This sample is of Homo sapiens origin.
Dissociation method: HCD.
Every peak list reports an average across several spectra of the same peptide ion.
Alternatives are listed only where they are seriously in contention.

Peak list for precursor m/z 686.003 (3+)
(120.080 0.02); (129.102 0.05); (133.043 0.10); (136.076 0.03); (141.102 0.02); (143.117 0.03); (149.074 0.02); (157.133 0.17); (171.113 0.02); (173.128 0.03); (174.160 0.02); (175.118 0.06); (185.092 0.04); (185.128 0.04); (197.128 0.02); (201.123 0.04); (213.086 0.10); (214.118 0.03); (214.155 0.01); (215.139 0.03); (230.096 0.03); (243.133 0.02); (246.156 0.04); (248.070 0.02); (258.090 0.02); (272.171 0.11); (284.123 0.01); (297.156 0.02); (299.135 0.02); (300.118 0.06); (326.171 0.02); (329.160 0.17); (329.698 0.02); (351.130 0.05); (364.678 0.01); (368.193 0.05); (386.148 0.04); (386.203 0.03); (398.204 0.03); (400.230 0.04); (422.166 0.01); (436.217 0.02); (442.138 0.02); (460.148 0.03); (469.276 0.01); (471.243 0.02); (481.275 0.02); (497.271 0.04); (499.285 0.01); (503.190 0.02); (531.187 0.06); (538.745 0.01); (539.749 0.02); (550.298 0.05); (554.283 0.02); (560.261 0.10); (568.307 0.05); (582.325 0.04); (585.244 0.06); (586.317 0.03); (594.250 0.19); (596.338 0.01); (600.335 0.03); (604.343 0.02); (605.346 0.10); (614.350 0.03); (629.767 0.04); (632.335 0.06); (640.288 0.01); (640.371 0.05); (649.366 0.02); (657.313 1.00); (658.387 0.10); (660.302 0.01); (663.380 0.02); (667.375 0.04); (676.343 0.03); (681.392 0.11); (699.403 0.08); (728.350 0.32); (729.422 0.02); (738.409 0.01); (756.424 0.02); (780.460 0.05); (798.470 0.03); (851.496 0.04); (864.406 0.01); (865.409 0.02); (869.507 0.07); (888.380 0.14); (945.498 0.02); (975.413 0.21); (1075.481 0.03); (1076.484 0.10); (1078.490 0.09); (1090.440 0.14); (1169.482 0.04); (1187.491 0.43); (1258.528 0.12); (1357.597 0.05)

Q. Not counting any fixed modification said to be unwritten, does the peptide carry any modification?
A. Yes, namely carbamidomethylation on C14 and carbamidomethylation on C17.

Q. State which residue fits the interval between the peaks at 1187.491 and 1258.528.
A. The match is alanine (A): gap 71.037, residue mass 71.037.

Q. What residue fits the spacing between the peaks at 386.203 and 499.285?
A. Observed difference: 113.082. Matching residue: leucine or isoleucine (L/I). Residue mass: 113.084.

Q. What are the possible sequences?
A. AIGGSITVVAPDSC(cam)APC(cam)QPR
ID confidence: 99%
Next best: none close

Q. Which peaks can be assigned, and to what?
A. 175.12 y1 +R; 272.17 y2 +P; 400.23 y3 +Q; 560.26 y4 +C(cam); 657.31 y5 +P; 329.16 y5(2+); 728.35 y6 +A; 364.68 y6(2+); 888.38 y7 +C(cam); 975.41 y8 +S; 1090.44 y9 +D; 1187.49 y10 +P; 594.25 y10(2+); 1258.53 y11 +A; 629.77 y11(2+); 1357.60 y12 +V; 185.13 b2 +AI; 386.20 b5 +GGS; 499.29 b6 +I; 600.34 b7 +T; 699.40 b8 +V; 798.47 b9 +V; 869.51 b10 +A; 640.29 y5-NH3; 1169.48 y10-H2O; 585.24 y10-H2O(2+); 368.19 b5-H2O; 481.28 b6-H2O; 582.33 b7-H2O; 681.39 b8-H2O; 780.46 b9-H2O; 851.50 b10-H2O; 157.13 a2; 214.16 a3; 143.12 internal-IG-CO; 171.11 internal-IG; 173.13 internal-SI-CO; 185.09 internal-PD-CO; 197.13 internal-IT-H2O; 201.12 internal-SI; 213.09 internal-PD; 215.14 internal-IT; 230.10 internal-PC(cam)-CO; 248.07 internal-SC(cam); 258.09 internal-PC(cam); 284.12 internal-APD; 300.12 internal-PDS; 386.15 internal-PC(cam)Q; 460.15 internal-PDSC(cam); 531.19 internal-PDSC(cam)A; 133.04 immonium C(cam)

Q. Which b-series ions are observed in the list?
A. b2, b5, b6, b7, b8, b9 and b10.